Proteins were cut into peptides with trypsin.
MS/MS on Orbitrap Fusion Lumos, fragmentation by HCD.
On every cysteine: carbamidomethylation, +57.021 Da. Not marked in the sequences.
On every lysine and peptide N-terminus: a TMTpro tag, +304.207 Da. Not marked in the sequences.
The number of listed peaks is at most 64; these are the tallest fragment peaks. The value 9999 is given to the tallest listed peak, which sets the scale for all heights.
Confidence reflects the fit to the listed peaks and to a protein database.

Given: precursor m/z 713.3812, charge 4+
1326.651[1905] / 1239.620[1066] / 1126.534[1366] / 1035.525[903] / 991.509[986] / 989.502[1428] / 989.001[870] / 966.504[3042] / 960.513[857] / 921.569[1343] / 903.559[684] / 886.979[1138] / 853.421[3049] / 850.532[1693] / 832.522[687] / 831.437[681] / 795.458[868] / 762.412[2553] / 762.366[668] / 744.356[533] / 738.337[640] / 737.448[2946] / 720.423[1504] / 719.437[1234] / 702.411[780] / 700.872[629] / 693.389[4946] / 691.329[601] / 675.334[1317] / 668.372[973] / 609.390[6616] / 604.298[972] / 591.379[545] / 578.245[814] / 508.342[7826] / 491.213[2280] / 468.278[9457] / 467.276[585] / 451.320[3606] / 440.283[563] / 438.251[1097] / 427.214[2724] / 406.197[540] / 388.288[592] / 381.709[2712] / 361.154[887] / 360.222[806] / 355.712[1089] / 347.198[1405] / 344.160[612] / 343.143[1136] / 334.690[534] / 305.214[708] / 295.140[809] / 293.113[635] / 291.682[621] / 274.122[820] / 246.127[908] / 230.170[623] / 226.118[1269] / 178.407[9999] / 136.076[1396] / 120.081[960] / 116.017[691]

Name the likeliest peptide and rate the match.
YPQCLCLSPTYELALQTGK - 0.99

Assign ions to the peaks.
imm Y 136.076
internal PQ 226.118
internal CL-CO 246.127
internal CL 274.122
internal YE 293.113
intact tag 305.214
internal CLS-H2O 343.143
y4-H2O++ 360.222
internal CLS 361.154
internal YEL 406.197
a1 440.283
y1 451.320
b1 468.278
internal PTYE 491.213
y2 508.342
y3-H2O 591.379
internal PTYEL 604.298
y3 609.390
internal PTYELA 675.334
b3 693.389
y4-H2O 719.437
y4-NH3 720.423
y4 737.448
y5-H2O 832.522
y5 850.532
b4 853.421
y6-H2O 903.559
y6 921.569
b5 966.504
b6 1126.534
b7 1239.620
b8 1326.651

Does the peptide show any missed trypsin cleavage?
None were missed.

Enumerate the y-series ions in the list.
y1, y2, y3, y4, y5 and y6.